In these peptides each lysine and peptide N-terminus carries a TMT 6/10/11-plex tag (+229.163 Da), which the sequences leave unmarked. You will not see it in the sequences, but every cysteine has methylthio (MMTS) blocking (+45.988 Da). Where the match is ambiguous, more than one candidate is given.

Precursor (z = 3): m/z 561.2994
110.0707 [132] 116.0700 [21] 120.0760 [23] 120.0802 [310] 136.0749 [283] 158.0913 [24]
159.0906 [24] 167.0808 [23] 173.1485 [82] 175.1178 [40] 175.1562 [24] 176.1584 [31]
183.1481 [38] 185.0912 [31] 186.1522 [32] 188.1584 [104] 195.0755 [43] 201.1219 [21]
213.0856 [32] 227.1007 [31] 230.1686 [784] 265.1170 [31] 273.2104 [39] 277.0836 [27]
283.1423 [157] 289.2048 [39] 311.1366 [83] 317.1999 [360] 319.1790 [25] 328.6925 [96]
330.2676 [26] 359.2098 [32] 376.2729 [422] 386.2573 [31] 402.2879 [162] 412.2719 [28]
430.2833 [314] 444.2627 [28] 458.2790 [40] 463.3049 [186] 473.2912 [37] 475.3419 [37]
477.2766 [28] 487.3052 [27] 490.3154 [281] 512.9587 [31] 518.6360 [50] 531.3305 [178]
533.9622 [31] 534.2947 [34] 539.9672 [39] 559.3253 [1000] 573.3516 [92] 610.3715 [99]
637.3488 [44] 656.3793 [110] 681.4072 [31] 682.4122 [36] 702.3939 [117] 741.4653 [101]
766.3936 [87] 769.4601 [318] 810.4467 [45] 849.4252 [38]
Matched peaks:
376.27,y1
490.32,y2
637.35,y3
319.18,y3^2
766.39,y4
317.20,b1
430.28,b2
559.33,b3
656.38,b4
769.46,b5
473.29,y2-NH3
573.35,y3-CH4SO
702.39,y4-CH4SO
849.43,y5-CH4SO
412.27,b2-H2O
289.20,a1
402.29,a2
531.33,a3
741.47,a5
539.97,parent-CH4SO^3
227.10,EP internal
277.08,M[Oxidation]E internal
230.17,tag ion
Candidates, best first:
* SLEPLM[Oxidation]EM[Oxidation]NK (confidence 99%)
Formula: C66[13C]8H126N14[15N]2O23S2
Error: -4.1 ppm
Explained intensity: 65%
Bonds covered: 9 of 9
Neutral mass: 1680.876 Da

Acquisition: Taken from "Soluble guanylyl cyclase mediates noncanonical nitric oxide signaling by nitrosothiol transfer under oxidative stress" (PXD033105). Species in the dataset: Mus musculus and Rattus norvegicus. Digestion enzyme: trypsin. Data were collected on Q Exactive HF.